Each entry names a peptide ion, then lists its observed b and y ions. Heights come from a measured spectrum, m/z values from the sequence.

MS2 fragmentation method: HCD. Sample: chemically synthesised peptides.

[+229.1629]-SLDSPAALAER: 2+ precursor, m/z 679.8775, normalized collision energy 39
m/z:545.313 | RelativeIntensity:100 | ion:b_3
m/z:814.442 | RelativeIntensity:99 | ion:y_8
m/z:175.119 | RelativeIntensity:73 | ion:y_1
m/z:871.472 | RelativeIntensity:44 | ion:b_7
m/z:317.202 | RelativeIntensity:35 | ion:b_1
m/z:632.345 | RelativeIntensity:32 | ion:b_4
m/z:800.435 | RelativeIntensity:29 | ion:b_6
m/z:727.410 | RelativeIntensity:21 | ion:y_7
m/z:430.286 | RelativeIntensity:14 | ion:b_2
m/z:929.469 | RelativeIntensity:14 | ion:y_9
m/z:984.556 | RelativeIntensity:13 | ion:b_8
m/z:1184.636 | RelativeIntensity:12 | ion:b_10
m/z:1042.553 | RelativeIntensity:10 | ion:y_10
m/z:375.199 | RelativeIntensity:8 | ion:y_3
m/z:1055.593 | RelativeIntensity:8 | ion:b_9
m/z:304.162 | RelativeIntensity:5 | ion:y_2
m/z:488.283 | RelativeIntensity:5 | ion:y_4
m/z:559.320 | RelativeIntensity:5 | ion:y_5
m/z:630.357 | RelativeIntensity:3 | ion:y_6
m/z:729.398 | RelativeIntensity:3 | ion:b_5

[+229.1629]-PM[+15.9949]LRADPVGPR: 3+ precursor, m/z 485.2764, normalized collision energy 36
m/z:525.314 | RelativeIntensity:100 | ion:y_5
m/z:465.257 | RelativeIntensity:54 | ion:b_6²⁺
m/z:175.119 | RelativeIntensity:6 | ion:y_1
m/z:329.193 | RelativeIntensity:5 | ion:y_3
m/z:263.161 | RelativeIntensity:4 | ion:y_5²⁺
m/z:474.258 | RelativeIntensity:4 | ion:b_2
m/z:591.829 | RelativeIntensity:4 | ion:b_9²⁺
m/z:711.378 | RelativeIntensity:4 | ion:y_7
m/z:372.225 | RelativeIntensity:2 | ion:b_4²⁺
m/z:428.262 | RelativeIntensity:2 | ion:y_4
m/z:490.785 | RelativeIntensity:2 | ion:y_9²⁺
m/z:563.318 | RelativeIntensity:2 | ion:b_8²⁺
m/z:640.341 | RelativeIntensity:2 | ion:y_6
m/z:513.784 | RelativeIntensity:1 | ion:b_7²⁺
m/z:587.342 | RelativeIntensity:1 | ion:b_3

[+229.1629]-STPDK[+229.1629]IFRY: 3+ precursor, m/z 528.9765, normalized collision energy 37
m/z:494.297 | RelativeIntensity:100 | ion:b_5²⁺
m/z:630.330 | RelativeIntensity:75 | ion:b_4
m/z:478.300 | RelativeIntensity:70 | ion:y_5²⁺
m/z:550.839 | RelativeIntensity:63 | ion:b_6²⁺
m/z:624.374 | RelativeIntensity:43 | ion:b_7²⁺
m/z:418.250 | RelativeIntensity:29 | ion:b_2
m/z:584.340 | RelativeIntensity:25 | ion:y_7²⁺
m/z:634.864 | RelativeIntensity:17 | ion:y_8²⁺
m/z:182.081 | RelativeIntensity:13 | ion:y_1
m/z:317.202 | RelativeIntensity:12 | ion:b_1
m/z:598.335 | RelativeIntensity:5 | ion:y_4
m/z:1167.672 | RelativeIntensity:5 | ion:y_7
m/z:338.182 | RelativeIntensity:4 | ion:y_2
m/z:485.251 | RelativeIntensity:4 | ion:y_3

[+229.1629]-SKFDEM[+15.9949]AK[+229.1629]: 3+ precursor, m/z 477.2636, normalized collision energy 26
m/z:447.313 | RelativeIntensity:100 | ion:y_2
m/z:376.276 | RelativeIntensity:63 | ion:y_1
m/z:354.200 | RelativeIntensity:45 | ion:b_4²⁺
m/z:707.393 | RelativeIntensity:25 | ion:b_4
m/z:594.348 | RelativeIntensity:22 | ion:y_3
m/z:418.721 | RelativeIntensity:21 | ion:b_5²⁺
m/z:492.239 | RelativeIntensity:21 | ion:b_6²⁺
m/z:297.678 | RelativeIntensity:19 | ion:y_3²⁺
m/z:362.199 | RelativeIntensity:15 | ion:y_4²⁺
m/z:527.757 | RelativeIntensity:10 | ion:b_7²⁺
m/z:445.297 | RelativeIntensity:9 | ion:b_2
m/z:592.366 | RelativeIntensity:8 | ion:b_3
m/z:723.391 | RelativeIntensity:8 | ion:y_4
m/z:836.435 | RelativeIntensity:7 | ion:b_5
m/z:419.713 | RelativeIntensity:4 | ion:y_5²⁺
m/z:493.247 | RelativeIntensity:3 | ion:y_6²⁺
m/z:296.686 | RelativeIntensity:2 | ion:b_3²⁺
m/z:317.202 | RelativeIntensity:2 | ion:b_1
m/z:838.418 | RelativeIntensity:2 | ion:y_5

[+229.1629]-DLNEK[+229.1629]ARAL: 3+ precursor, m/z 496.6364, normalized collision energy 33
m/z:572.356 | RelativeIntensity:100 | ion:y_8²⁺
m/z:529.816 | RelativeIntensity:79 | ion:b_5²⁺
m/z:345.197 | RelativeIntensity:52 | ion:b_1
m/z:394.271 | RelativeIntensity:41 | ion:y_5²⁺
m/z:565.335 | RelativeIntensity:34 | ion:b_6²⁺
m/z:515.814 | RelativeIntensity:21 | ion:y_7²⁺
m/z:203.139 | RelativeIntensity:17 | ion:y_2
m/z:132.102 | RelativeIntensity:14 | ion:y_1
m/z:458.281 | RelativeIntensity:14 | ion:b_2
m/z:701.367 | RelativeIntensity:10 | ion:b_4
m/z:430.277 | RelativeIntensity:7 | ion:y_4

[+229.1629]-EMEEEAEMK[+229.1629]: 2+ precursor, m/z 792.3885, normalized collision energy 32
m/z:1077.461 | RelativeIntensity:100 | ion:b_7
m/z:359.213 | RelativeIntensity:89 | ion:b_1
m/z:507.316 | RelativeIntensity:85 | ion:y_2
m/z:877.381 | RelativeIntensity:80 | ion:b_5
m/z:376.276 | RelativeIntensity:70 | ion:y_1
m/z:619.296 | RelativeIntensity:67 | ion:b_3
m/z:707.396 | RelativeIntensity:64 | ion:y_4
m/z:1225.564 | RelativeIntensity:63 | ion:y_8
m/z:748.339 | RelativeIntensity:54 | ion:b_4
m/z:948.418 | RelativeIntensity:52 | ion:b_6
m/z:965.481 | RelativeIntensity:52 | ion:y_6
m/z:836.439 | RelativeIntensity:45 | ion:y_5
m/z:490.253 | RelativeIntensity:44 | ion:b_2
m/z:636.359 | RelativeIntensity:38 | ion:y_3
m/z:1094.524 | RelativeIntensity:36 | ion:y_7
m/z:1208.501 | RelativeIntensity:35 | ion:b_8

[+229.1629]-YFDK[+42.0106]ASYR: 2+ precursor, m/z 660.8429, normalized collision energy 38
m/z:666.357 | RelativeIntensity:100 | ion:y_5
m/z:655.329 | RelativeIntensity:75 | ion:b_3
m/z:175.119 | RelativeIntensity:52 | ion:y_1
m/z:393.234 | RelativeIntensity:31 | ion:b_1
m/z:825.434 | RelativeIntensity:31 | ion:b_4
m/z:928.452 | RelativeIntensity:25 | ion:y_7
m/z:896.472 | RelativeIntensity:24 | ion:b_5
m/z:983.504 | RelativeIntensity:18 | ion:b_6
m/z:781.384 | RelativeIntensity:11 | ion:y_6
m/z:413.221 | RelativeIntensity:10 | ion:b_4²⁺
m/z:540.302 | RelativeIntensity:10 | ion:b_2
m/z:338.182 | RelativeIntensity:9 | ion:y_2
m/z:496.251 | RelativeIntensity:9 | ion:y_4
m/z:425.214 | RelativeIntensity:8 | ion:y_3
m/z:492.255 | RelativeIntensity:5 | ion:b_6²⁺
m/z:448.739 | RelativeIntensity:4 | ion:b_5²⁺

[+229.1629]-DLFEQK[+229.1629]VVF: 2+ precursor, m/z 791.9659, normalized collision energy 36
m/z:659.892 | RelativeIntensity:100 | ion:b_7²⁺
m/z:610.358 | RelativeIntensity:94 | ion:b_6²⁺
m/z:709.426 | RelativeIntensity:73 | ion:b_8²⁺
m/z:345.197 | RelativeIntensity:53 | ion:b_1
m/z:862.451 | RelativeIntensity:31 | ion:b_5
m/z:458.281 | RelativeIntensity:25 | ion:b_2
m/z:734.392 | RelativeIntensity:25 | ion:b_4
m/z:605.350 | RelativeIntensity:23 | ion:b_3
m/z:1238.735 | RelativeIntensity:22 | ion:y_8
m/z:1125.651 | RelativeIntensity:20 | ion:y_7
m/z:849.540 | RelativeIntensity:19 | ion:y_5
m/z:978.582 | RelativeIntensity:19 | ion:y_6
m/z:721.481 | RelativeIntensity:12 | ion:y_4

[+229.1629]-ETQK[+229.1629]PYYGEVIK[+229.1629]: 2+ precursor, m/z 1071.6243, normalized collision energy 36
m/z:1197.672 | RelativeIntensity:100 | ion:y_8
m/z:376.276 | RelativeIntensity:80 | ion:y_1
m/z:945.577 | RelativeIntensity:73 | ion:b_4
m/z:777.914 | RelativeIntensity:32 | ion:b_9²⁺
m/z:489.360 | RelativeIntensity:30 | ion:y_2
m/z:588.428 | RelativeIntensity:24 | ion:y_3
m/z:774.492 | RelativeIntensity:24 | ion:y_5
m/z:359.213 | RelativeIntensity:19 | ion:b_1
m/z:892.522 | RelativeIntensity:19 | ion:y_11²⁺
m/z:588.319 | RelativeIntensity:18 | ion:b_3
m/z:827.448 | RelativeIntensity:18 | ion:b_10²⁺
m/z:937.556 | RelativeIntensity:16 | ion:y_6
m/z:1205.693 | RelativeIntensity:16 | ion:b_6
m/z:1368.756 | RelativeIntensity:12 | ion:b_7
m/z:460.260 | RelativeIntensity:10 | ion:b_2
m/z:713.393 | RelativeIntensity:9 | ion:b_8²⁺
m/z:603.350 | RelativeIntensity:8 | ion:b_6²⁺
m/z:883.990 | RelativeIntensity:8 | ion:b_11²⁺
m/z:1653.889 | RelativeIntensity:8 | ion:b_10
m/z:684.882 | RelativeIntensity:7 | ion:b_7²⁺
m/z:1425.778 | RelativeIntensity:7 | ion:b_8
m/z:1766.973 | RelativeIntensity:7 | ion:b_11
m/z:1100.619 | RelativeIntensity:6 | ion:y_7